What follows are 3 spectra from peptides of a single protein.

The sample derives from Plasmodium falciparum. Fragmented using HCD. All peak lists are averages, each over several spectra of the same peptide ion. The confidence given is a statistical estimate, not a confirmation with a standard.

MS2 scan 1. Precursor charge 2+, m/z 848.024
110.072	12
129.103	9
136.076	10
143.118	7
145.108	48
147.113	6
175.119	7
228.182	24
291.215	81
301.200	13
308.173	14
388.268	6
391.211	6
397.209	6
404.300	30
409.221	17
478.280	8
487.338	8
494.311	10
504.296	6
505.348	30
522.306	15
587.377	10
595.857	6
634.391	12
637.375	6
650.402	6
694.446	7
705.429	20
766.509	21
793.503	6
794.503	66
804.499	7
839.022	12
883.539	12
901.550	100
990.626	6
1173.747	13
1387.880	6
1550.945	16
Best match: [+144.1021]-YTLK[+144.1021]PVAETLK[+144.1021]
ID confidence: high, 99%
Peak labels: 136.076 [Imm-Y]; 145.108 [intact tag]; 291.215 [y1]; 308.173 [b1]; 391.211 [b2-H2O]; 397.209 [internal PVAE]; 404.300 [y2]; 409.221 [b2]; 487.338 [y3-H2O]; 494.311 [a3]; 504.296 [b3-H2O]; 505.348 [y3]; 522.306 [b3]; 587.377 [y8++]; 595.857 [b8++]; 634.391 [y4]; 637.375 [b9-H2O++]; 694.446 [y10++]; 705.429 [y5]; 766.509 [a4]; 794.503 [b4]; 804.499 [y6]; 839.022 [p-H2O++]; 883.539 [y7-H2O]; 901.550 [y7]; 990.626 [b6]; 1173.747 [y8]; 1387.880 [y10]

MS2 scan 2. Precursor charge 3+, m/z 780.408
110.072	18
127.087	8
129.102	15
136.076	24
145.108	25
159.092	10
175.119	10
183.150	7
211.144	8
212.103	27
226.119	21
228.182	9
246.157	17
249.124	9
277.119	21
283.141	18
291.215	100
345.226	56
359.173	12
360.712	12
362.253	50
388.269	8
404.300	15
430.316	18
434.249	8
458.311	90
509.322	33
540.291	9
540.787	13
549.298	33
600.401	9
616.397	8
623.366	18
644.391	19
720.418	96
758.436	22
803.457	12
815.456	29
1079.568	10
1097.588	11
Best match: [+144.1021]-TVIWNGPQGVFEM[+15.9949]PNFAK[+144.1021]
ID confidence: high, 99%
Peak labels: 145.108 [intact tag]; 159.092 [Imm-W]; 212.103 [internal PN]; 226.119 [internal PQ]; 246.157 [b1]; 249.124 [internal FE-CO]; 277.119 [internal FE]; 283.141 [internal GPQ]; 291.215 [y1]; 345.226 [b2]; 359.173 [internal PNF]; 360.712 [y5++]; 362.253 [y2]; 430.316 [a3]; 458.311 [b3]; 509.322 [y3]; 616.397 [a4]; 623.366 [y4]; 644.391 [b4]; 720.418 [y5]; 758.436 [b5]; 803.457 [y6-CH4SO]; 815.456 [b6]; 1079.568 [y8-CH4SO]; 1097.588 [b9]

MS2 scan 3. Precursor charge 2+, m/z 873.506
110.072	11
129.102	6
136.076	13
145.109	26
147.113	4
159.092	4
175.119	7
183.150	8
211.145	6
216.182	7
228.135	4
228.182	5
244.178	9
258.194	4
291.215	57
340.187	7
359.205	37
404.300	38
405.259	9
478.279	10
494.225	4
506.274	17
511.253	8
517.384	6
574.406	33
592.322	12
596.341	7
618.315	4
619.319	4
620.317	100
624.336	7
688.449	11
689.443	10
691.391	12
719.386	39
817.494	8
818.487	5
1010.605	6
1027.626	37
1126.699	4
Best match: [+144.1021]-VDFNVPIENGIIK[+144.1021]
ID confidence: high, 99%
Peak labels: 145.109 [intact tag]; 183.150 [internal PI-CO]; 211.145 [internal PI]; 216.182 [a1]; 244.178 [b1]; 291.215 [y1]; 340.187 [internal PIE]; 359.205 [b2]; 404.300 [y2]; 478.279 [a3]; 506.274 [b3]; 511.253 [internal PIENG]; 517.384 [y3]; 574.406 [y4]; 592.322 [a4]; 620.317 [b4]; 624.336 [internal PIENGI]; 688.449 [y5]; 689.443 [y5 M+1]; 691.391 [a5]; 719.386 [b5]; 817.494 [y6]; 818.487 [y6 M+1]; 1010.605 [y8-NH3]; 1027.626 [y8]; 1126.699 [y9]

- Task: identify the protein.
  Phosphoglycerate kinase (PGK, P27362).

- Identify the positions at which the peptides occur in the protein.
  VDFNVPIENGIIK (23-35), YTLKPVAETLK (75-85), TVIWNGPQGVFEMPNFAK (332-349).

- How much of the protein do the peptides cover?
  Coverage by residue: 42 of 416 (10%).